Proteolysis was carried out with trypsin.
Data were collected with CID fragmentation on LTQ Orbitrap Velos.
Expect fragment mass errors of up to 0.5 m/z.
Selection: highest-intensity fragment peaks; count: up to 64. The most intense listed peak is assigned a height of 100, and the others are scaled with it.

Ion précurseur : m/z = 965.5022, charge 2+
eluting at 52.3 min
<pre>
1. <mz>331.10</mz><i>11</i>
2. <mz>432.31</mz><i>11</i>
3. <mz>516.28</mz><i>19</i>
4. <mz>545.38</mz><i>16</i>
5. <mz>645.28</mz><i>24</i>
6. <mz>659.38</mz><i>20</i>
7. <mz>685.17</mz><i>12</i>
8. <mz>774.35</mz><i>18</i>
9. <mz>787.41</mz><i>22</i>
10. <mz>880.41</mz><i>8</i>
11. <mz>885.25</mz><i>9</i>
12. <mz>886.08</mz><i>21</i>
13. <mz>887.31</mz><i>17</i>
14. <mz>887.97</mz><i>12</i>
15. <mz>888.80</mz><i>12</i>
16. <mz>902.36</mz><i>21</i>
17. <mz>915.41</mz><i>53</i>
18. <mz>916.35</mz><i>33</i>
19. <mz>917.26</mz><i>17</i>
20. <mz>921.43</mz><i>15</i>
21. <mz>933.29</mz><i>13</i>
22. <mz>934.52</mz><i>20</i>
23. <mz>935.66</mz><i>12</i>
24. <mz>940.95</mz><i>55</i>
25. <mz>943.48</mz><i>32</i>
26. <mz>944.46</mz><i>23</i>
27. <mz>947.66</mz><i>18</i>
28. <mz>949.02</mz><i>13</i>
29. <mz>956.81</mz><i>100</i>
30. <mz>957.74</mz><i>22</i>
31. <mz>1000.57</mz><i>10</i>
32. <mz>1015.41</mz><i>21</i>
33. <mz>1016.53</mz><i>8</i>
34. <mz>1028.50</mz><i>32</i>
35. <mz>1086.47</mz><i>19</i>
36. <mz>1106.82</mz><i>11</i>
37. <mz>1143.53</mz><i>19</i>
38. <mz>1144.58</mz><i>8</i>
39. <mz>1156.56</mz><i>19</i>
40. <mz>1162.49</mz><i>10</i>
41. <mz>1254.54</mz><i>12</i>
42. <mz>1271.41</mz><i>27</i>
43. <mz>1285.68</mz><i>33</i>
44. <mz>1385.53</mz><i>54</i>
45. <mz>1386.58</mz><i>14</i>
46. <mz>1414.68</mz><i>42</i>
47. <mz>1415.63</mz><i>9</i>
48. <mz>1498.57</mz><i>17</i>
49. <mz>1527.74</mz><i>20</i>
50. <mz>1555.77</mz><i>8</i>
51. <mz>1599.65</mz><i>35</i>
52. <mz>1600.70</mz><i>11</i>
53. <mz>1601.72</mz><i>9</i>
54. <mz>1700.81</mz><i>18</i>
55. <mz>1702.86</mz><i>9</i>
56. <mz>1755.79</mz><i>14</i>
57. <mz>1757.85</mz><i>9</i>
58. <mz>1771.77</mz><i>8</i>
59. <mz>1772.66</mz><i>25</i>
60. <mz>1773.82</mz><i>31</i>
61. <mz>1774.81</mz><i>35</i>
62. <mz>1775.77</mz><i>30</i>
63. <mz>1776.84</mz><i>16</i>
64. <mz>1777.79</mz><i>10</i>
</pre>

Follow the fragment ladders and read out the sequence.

For precursor m/z 965.5022 and charge 2+: neutral mass 1928.990 Da.

y series, read from the C-terminus, beginning at water plus a proton (19.018):
y? 516.28: +497.26 = a gap, left open
y? 645.28: +129.00 = E
y? 774.35: +129.07 = E
y? 902.36: +128.01 = Q
y? 1015.41: +113.05 = L/I
y? 1143.53: +128.12 = Q
y? 1271.41: +127.88 = Q
y? 1385.53: +114.12 = N
y? 1498.57: +113.04 = L/I
y? 1599.65: +101.08 = T
Mass difference, last y ion to MH+: 330.35 = T with the terminal +229.16

Starting from a proton (1.007), the b series reads from the N-terminus:
b1 331.10: +330.09 = T with the terminal +229.16
b2 432.31: +101.21 = T
b3 545.38: +113.07 = L/I
b4 659.38: +114.00 = N
b5 787.41: +128.03 = Q
b6 915.41: +128.00 = Q
b7 1028.50: +113.09 = L/I
b8 1156.56: +128.06 = Q
b9 1285.68: +129.12 = E
b10 1414.68: +129.00 = E
b11 1527.74: +113.06 = L/I
b12 1755.79: +228.05 = C(+125.05)
What remains between the final b ion and the whole peptide (MH+, less water)? 156.20 = R

Match = [TMT6plex]-TTLNQQIQEELC[Nethylmaleimide]R, mass (calc.) = 1928.983 Da. The masses do not tell L from I, so that choice is not read from the ladders.

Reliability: 99%
Marked peaks:
  956.81 prec-H2O++
  1385.53 y10
  915.41 b6
  1414.68 b10
  1599.65 y12
  1285.68 b9
  916.35 b6 13C
  1028.50 b7
  1271.41 y9
  645.28 y4
  787.41 b5
  902.36 y6
  1015.41 y7
  659.38 b4
  1527.74 b11
  1143.53 y8
  1156.56 b8
  516.28 y3
  774.35 y5
  1498.57 y11
  545.38 b3
  1386.58 y10 13C
  1755.79 b12
  1254.54 y9-NH3
  331.10 b1
  1600.70 y12 13C
  432.31 b2
  885.25 y6-NH3
  1415.63 b10 13C
  1144.58 y8 13C
  1016.53 y7 13C